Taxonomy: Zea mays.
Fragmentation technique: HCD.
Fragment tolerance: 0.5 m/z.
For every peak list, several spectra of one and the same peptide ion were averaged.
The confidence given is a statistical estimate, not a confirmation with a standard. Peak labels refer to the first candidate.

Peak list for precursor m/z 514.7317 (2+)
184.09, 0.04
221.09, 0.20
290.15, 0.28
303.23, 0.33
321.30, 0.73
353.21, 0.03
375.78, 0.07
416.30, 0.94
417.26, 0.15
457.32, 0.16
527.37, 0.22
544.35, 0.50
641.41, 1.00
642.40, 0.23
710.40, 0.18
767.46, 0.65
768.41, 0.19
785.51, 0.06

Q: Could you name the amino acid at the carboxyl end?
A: Arginine, i.e. R.

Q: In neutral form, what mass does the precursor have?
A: Neutral mass = 2 × (m/z − 1.00728) = 1027.449 Da.

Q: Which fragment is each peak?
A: [(303.23, "y_2 +QR"), (416.30, "y_3 +L"), (544.35, "y_4 +Q"), (641.41, "y_5 +P"), (321.30, "y_5^2+"), (221.09, "b_2 +YG"), (527.37, "y_4-NH3"), (710.40, "y_6-H3PO4"), (767.46, "y_7-H3PO4"), (290.15, "b_3-H3PO4"), (417.26, "y_3 iso1"), (642.40, "y_5 iso1"), (768.41, "y_7-H3PO4 iso1")]

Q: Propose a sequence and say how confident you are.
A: YGS[Phospho]PQLQR (0.99)